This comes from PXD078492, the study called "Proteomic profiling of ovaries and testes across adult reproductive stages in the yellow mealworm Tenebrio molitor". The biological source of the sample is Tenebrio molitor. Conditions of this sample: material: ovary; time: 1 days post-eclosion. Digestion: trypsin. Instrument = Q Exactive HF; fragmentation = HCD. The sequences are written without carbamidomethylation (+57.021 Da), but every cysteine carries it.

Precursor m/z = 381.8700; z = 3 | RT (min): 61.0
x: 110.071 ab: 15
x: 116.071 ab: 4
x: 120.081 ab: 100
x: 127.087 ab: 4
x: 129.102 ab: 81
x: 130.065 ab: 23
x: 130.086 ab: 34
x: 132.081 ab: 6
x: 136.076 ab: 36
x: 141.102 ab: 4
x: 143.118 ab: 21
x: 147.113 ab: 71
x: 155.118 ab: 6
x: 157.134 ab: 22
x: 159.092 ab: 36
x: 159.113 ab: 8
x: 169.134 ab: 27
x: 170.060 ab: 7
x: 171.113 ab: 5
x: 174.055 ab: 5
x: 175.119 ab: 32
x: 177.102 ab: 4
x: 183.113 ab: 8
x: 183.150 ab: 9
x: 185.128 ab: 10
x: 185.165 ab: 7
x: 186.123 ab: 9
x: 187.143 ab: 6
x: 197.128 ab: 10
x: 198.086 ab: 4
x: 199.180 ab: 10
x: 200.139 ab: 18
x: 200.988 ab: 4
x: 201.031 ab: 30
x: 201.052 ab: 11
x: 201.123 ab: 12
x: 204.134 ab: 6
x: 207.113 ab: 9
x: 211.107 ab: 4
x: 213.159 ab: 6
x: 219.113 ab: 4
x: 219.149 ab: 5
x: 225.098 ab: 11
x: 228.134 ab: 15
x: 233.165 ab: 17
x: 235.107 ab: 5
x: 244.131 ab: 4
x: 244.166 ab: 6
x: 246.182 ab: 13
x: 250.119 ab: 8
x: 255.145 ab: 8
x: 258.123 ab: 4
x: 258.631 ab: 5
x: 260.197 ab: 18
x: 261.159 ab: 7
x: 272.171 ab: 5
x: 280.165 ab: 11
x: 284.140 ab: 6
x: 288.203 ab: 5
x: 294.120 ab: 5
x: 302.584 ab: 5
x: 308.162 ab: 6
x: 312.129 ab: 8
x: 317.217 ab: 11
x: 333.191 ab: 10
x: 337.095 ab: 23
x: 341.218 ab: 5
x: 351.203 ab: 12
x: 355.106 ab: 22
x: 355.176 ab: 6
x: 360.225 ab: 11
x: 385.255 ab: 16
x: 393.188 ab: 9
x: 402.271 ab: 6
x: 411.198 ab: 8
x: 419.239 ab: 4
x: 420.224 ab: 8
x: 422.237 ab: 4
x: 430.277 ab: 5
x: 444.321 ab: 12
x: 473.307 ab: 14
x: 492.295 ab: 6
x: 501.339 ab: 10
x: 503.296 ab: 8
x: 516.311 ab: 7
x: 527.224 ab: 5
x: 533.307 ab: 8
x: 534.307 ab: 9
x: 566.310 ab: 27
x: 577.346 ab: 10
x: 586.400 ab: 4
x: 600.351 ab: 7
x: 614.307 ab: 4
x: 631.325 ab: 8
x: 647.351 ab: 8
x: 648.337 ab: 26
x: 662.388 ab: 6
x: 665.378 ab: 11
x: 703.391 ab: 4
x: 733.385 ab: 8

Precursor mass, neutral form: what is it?
Applying (m/z − 1.00728) × 3 yields 1142.588 Da.

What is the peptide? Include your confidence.
KDNWPWAVK - 99%

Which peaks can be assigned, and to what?
y1 at 147.113; y2 at 246.182; y3 at 317.217; y3^2 at 159.113; y4 at 503.296; y5 at 600.351; b2 at 244.131; y1-H2O at 129.102; y1-NH3 at 130.086; b4-NH3 at 527.224; imm W at 159.092